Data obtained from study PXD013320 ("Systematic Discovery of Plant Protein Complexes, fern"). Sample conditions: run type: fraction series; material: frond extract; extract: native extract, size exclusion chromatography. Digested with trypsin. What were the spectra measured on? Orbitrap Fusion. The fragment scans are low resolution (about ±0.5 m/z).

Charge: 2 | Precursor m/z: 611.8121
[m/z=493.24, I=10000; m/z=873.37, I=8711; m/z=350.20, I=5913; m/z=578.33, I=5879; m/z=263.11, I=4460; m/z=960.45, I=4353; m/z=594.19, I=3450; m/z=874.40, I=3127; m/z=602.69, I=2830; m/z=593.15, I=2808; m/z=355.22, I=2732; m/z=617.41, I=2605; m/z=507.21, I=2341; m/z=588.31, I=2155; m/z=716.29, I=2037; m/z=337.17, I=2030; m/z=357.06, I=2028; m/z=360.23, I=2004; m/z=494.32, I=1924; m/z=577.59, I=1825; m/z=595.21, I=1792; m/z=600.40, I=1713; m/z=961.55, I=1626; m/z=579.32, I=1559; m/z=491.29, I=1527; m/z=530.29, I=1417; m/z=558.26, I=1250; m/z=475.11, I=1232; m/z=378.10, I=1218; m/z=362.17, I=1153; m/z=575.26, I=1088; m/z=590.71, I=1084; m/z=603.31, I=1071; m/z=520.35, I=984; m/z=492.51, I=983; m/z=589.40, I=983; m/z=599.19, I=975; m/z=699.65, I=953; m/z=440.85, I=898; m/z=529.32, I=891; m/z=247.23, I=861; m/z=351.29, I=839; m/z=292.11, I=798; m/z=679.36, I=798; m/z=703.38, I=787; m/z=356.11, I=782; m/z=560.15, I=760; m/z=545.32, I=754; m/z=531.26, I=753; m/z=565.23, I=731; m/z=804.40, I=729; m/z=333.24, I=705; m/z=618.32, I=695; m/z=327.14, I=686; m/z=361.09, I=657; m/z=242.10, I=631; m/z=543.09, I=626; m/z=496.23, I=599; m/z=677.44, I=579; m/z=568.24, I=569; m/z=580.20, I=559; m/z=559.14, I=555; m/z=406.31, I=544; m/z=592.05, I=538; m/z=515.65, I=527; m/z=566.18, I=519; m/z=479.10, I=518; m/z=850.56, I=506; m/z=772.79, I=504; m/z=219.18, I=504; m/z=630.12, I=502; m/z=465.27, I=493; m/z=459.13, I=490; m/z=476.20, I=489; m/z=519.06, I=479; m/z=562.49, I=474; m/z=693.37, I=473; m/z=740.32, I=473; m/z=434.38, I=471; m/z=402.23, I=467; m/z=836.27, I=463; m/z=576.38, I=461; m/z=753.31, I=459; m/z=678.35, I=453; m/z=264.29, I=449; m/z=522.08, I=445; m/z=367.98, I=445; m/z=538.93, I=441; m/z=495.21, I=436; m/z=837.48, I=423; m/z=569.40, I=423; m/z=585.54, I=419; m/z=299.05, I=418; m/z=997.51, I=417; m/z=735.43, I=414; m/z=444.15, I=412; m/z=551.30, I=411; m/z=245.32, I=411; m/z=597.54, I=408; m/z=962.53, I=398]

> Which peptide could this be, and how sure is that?
MIDFVPGLSPF [0.99]

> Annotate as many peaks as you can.
- y2, 263.11
- y3, 350.20
- y3 isotope, 351.29
- b3, 360.23
- b3 isotope, 361.09
- b4, 507.21
- y5, 520.35
- b5-H2O, 588.31
- b5-H2O isotope, 589.40
- p-H2O 2+, 602.69
- y6, 617.41
- y6 isotope, 618.32
- b6, 703.38
- y7, 716.29
- b8, 873.37
- b8 isotope, 874.40
- b9, 960.45
- b9 isotope, 961.55